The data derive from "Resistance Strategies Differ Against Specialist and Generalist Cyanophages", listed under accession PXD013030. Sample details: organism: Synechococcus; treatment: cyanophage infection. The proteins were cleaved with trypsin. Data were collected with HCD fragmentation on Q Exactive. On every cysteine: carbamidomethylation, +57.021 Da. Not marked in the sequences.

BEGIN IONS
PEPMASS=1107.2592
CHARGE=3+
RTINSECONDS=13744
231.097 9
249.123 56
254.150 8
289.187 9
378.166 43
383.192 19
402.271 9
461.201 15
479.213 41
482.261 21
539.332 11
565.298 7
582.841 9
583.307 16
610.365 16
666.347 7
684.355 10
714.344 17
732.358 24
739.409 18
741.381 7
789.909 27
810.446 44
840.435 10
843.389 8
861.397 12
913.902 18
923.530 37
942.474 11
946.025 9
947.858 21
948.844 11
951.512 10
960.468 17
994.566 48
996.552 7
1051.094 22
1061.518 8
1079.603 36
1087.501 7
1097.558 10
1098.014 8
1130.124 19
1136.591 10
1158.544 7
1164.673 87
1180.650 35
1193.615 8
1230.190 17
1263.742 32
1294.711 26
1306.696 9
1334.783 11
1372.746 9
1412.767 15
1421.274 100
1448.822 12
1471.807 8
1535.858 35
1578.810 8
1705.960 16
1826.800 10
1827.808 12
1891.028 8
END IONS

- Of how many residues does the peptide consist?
  34 amino acid residues.

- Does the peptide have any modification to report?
  Modifications to report: none.

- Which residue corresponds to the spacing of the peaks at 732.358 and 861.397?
  The gap amounts to 129.039; the matching residue is glutamate (E) at residue mass 129.043.

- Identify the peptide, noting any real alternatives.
  TFETPGVEVTTGPLGQGISNAVGLAIAEAHLAAK, very strong

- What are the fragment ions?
  int ET at 231.097, b2 at 249.123, int PGV at 254.150, y3 at 289.187, b3 at 378.166, int PGVE at 383.192, y4 at 402.271, b4-H2O at 461.201, b4 at 479.213, int PGVEV at 482.261, y5 at 539.332, y12++ at 582.841, int PGVEVT at 583.307, y6 at 610.365, b7-H2O at 714.344, b7 at 732.358, y7 at 739.409, y8 at 810.446, b8-H2O at 843.389, b8 at 861.397, y9 at 923.530, y20++ at 946.025, b9 at 960.468, y10 at 994.566, y22++ at 1051.094, b10 at 1061.518, y23++ at 1079.603, y24++ at 1130.124, y12 at 1164.673, y25++ at 1180.650, y26++ at 1230.190, y13 at 1263.742, y27++ at 1294.711, y14 at 1334.783, y29++ at 1372.746, y30-NH3++ at 1412.767, y30++ at 1421.274, y15 at 1448.822, y31++ at 1471.807, y16 at 1535.858, b33-NH3++ at 1578.810, y18 at 1705.960, y20 at 1891.028